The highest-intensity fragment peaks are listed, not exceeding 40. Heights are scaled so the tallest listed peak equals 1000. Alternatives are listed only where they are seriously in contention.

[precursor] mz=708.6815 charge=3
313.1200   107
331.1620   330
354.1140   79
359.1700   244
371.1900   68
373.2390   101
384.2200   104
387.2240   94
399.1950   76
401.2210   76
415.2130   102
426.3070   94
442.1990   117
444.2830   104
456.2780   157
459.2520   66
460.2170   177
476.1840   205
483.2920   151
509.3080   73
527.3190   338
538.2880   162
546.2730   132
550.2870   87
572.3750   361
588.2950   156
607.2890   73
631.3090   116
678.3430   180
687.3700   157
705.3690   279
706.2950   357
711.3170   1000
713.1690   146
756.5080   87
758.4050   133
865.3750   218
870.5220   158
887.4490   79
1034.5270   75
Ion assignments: 331.1620: y3+, 459.2520: y4+, 588.2950: y5+, 687.3700: y6+, 758.4050: y7+, 887.4490: y8+, 1034.5270: y9+, 359.1700: b3+, 460.2170: b4+, 607.2890: b5+, 865.3750: b7+, 371.1900: y7-NH3++
Candidate sequences: {"PNFTFEEPKFEAVEKPQS": "99%"}
Modifications: none; Precursor error: +0.7 ppm; Matched intensity: 26%; Backbone bonds with an ion: 11 of 17; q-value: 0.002; Species: Camelus dromedarius; Measured neutral mass: 2123.023 Da; Stretches of unproven order: P1-F3, P8-K9, P16-S18

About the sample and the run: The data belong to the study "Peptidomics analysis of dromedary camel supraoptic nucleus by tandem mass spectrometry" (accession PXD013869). The sample comes from Camelus dromedarius. Sample conditions: run type: fraction series; material: supraoptic nucleus; setting: winter; extract: aqueous 2,5-dihydroxybenzoic acid extract, C18 HPLC fraction. No protease was used to prepare these peptides. The peptides were measured on impact HD.